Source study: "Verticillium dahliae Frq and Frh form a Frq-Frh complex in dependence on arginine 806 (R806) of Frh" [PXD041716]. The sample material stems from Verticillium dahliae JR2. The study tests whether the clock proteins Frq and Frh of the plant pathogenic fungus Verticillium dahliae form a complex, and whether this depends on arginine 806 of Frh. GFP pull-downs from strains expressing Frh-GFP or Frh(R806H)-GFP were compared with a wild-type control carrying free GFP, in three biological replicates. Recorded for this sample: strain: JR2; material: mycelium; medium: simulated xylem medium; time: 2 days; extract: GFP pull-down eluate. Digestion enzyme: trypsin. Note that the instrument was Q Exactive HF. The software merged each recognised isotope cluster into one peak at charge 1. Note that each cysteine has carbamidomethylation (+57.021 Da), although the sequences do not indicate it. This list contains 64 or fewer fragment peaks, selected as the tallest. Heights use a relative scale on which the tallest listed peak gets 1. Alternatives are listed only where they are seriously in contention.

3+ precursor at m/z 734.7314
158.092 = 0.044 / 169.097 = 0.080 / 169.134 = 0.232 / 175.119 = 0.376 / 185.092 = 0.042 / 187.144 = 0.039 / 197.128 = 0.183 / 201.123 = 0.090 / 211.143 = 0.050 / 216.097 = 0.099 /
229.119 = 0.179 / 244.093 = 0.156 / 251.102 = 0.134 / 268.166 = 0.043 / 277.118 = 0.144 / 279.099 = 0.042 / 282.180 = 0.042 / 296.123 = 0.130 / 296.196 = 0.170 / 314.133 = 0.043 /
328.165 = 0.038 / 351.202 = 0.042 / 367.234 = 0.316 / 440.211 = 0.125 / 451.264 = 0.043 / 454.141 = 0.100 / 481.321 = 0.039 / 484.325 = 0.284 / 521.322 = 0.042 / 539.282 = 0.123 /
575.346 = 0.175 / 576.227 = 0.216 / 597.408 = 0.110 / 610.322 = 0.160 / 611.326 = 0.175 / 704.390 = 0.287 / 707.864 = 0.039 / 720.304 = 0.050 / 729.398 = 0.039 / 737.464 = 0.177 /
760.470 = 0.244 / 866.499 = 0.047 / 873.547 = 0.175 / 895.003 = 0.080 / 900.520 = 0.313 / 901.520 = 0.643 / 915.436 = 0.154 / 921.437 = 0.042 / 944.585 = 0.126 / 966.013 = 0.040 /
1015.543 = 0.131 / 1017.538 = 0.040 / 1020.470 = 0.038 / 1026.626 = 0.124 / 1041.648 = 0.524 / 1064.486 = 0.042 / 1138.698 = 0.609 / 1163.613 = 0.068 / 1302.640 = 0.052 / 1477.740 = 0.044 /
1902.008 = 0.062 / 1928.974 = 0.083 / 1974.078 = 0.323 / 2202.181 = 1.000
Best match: LDANTEVVIAPPALYLPLVR + a calcium ion in place of two protons (+37.947 Da) (site open), probability 90%
Ion assignments: {"y1": 175.12, "y4": 484.33, "y5": 597.41, "y6": 760.47, "y7": 873.55, "y8": 944.59, "y9": 1041.65, "y9(2+)": 521.32, "y10": 1138.70, "y16(2+)": 895.00, "y18": 1974.08, "b2": 229.12, "b10": 1064.49, "b18": 1928.97, "y1-NH3": 158.09, "a2": 201.12, "p": 2202.18, "internal IAP": 282.18}